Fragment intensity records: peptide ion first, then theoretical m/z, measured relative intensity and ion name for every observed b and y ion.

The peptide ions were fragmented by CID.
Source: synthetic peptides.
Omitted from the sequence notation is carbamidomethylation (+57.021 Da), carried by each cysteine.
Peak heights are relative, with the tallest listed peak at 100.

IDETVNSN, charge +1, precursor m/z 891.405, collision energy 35
334.136: 7.0 <y3>
433.204: 9.0 <y4>
459.209: 9.0 <b4>
534.252: 12.0 <y5>
558.277: 94.0 <b5>
663.294: 11.0 <y6>
672.320: 54.0 <b6>
759.352: 100.0 <b7>

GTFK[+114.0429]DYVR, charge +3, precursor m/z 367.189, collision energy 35
159.076: 19.0 <b2>
175.119: 4.0 <y1>
219.129: 7.0 <y3 2+>
274.187: 52.0 <y2>
276.642: 4.0 <y4 2+>
306.145: 2.0 <b3>
332.158: 13.0 <b5 2+>
397.711: 21.0 <y5 2+>
413.690: 13.0 <b6 2+>
437.251: 33.0 <y3>
463.224: 2.0 <b7 2+>
471.246: 100.0 <y6 2+>
521.769: 3.0 <y7 2+>
548.283: 3.0 <b4>
552.278: 28.0 <y4>
663.310: 2.0 <b5>

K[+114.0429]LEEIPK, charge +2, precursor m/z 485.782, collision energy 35
147.113: 5.0 <y1>
244.166: 92.0 <y2>
356.229: 25.0 <b2>
357.250: 25.0 <y3>
486.292: 2.0 <y4>
614.314: 15.0 <b4>
615.335: 83.0 <y5>
727.398: 100.0 <b5>
728.419: 48.0 <y6>
824.451: 7.0 <b6>

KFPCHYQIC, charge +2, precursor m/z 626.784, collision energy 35
179.048: 6.0 <y1>
276.171: 16.0 <b2>
292.133: 20.0 <y2>
417.192: 1.0 <b6 2+>
420.191: 3.0 <y3>
481.221: 29.0 <b7 2+>
489.202: 22.0 <y7 2+>
533.254: 4.0 <b4>
537.763: 100.0 <b8 2+>
562.736: 8.0 <y8 2+>
583.254: 10.0 <y4>
670.313: 14.0 <b5>
720.313: 8.0 <y5>
833.376: 15.0 <b6>
880.344: 2.0 <y6>
961.435: 30.0 <b7>
977.397: 56.0 <y7>
1074.519: 27.0 <b8>
1124.465: 13.0 <y8>

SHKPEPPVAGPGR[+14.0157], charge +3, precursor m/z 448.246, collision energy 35
172.108: 3.0 <y3 2+>
189.135: 4.0 <y1>
200.619: 2.0 <y4 2+>
225.098: 17.0 <b2>
236.137: 2.0 <y5 2+>
246.156: 5.0 <y2>
285.672: 2.0 <y6 2+>
290.148: 2.0 <b5 2+>
334.198: 10.0 <y7 2+>
338.674: 27.0 <b6 2+>
343.209: 18.0 <y3>
353.193: 6.0 <b3>
382.724: 75.0 <y8 2+>
387.201: 34.0 <b7 2+>
400.230: 43.0 <y4>
436.735: 100.0 <b8 2+>
471.267: 72.0 <y5>
472.253: 64.0 <b9 2+>
495.772: 6.0 <y10 2+>
500.764: 24.0 <b10 2+>
549.291: 6.0 <b11 2+>
559.819: 15.0 <y11 2+>
570.336: 17.0 <y6>
577.801: 3.0 <b12 2+>
579.289: 20.0 <b5>
628.349: 2.0 <y12 2+>
667.389: 17.0 <y7>
676.341: 3.0 <b6>
764.441: 3.0 <y8>
872.462: 1.0 <b8>

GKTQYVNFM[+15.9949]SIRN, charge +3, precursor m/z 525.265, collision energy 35
186.124: 4.3 <b2>
245.143: 1.4 <y4 2+>
287.171: 7.1 <b3>
289.162: 20.0 <y2>
289.650: 4.3 <b5 2+>
318.660: 15.7 <y5 2+>
339.184: 20.0 <b6 2+>
392.195: 100.0 <y6 2+>
396.206: 12.9 <b7 2+>
402.246: 28.6 <y3>
415.230: 17.1 <b4>
449.216: 62.8 <y7 2+>
469.740: 24.3 <b8 2+>
489.278: 97.1 <y4>
498.750: 71.4 <y8 2+>
543.258: 47.1 <b9 2+>
578.293: 27.1 <b5>
580.282: 40.0 <y9 2+>
586.774: 12.9 <b10 2+>
636.313: 37.1 <y5>
643.316: 12.9 <b11 2+>
677.362: 37.1 <b6>
694.835: 17.1 <y11 2+>
721.366: 50.0 <b12 2+>
758.882: 5.7 <y12 2+>
783.382: 12.9 <y6>
791.405: 40.0 <b7>
897.425: 8.6 <y7>
938.473: 8.6 <b8>

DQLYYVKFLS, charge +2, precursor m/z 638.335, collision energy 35
219.134: 4.5 <y2>
244.093: 29.5 <b2>
357.177: 40.9 <b3>
366.202: 6.8 <y3>
455.737: 4.5 <b7 2+>
494.297: 63.6 <y4>
516.792: 2.3 <y8 2+>
520.240: 38.6 <b4>
529.271: 27.3 <b8 2+>
580.821: 4.5 <y9 2+>
585.813: 100.0 <b9 2+>
593.366: 38.6 <y5>
683.304: 25.0 <b5>
756.429: 79.5 <y6>
782.372: 68.2 <b6>
910.467: 13.6 <b7>
919.492: 70.5 <y7>
1032.576: 36.4 <y8>
1057.535: 63.6 <b8>
1170.619: 18.2 <b9>

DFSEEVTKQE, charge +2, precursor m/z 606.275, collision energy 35
263.103: 18.0 <b2>
276.119: 47.0 <y2>
350.135: 7.0 <b3>
404.214: 47.0 <y3>
468.719: 15.0 <b8 2+>
475.227: 10.0 <y8 2+>
479.177: 6.0 <b4>
505.262: 61.0 <y4>
532.748: 52.0 <b9 2+>
548.761: 9.0 <y9 2+>
707.288: 74.0 <b6>
733.373: 23.0 <y6>
808.336: 81.0 <b7>
862.415: 12.0 <y7>
936.431: 100.0 <b8>
949.447: 29.0 <y8>
1064.490: 66.0 <b9>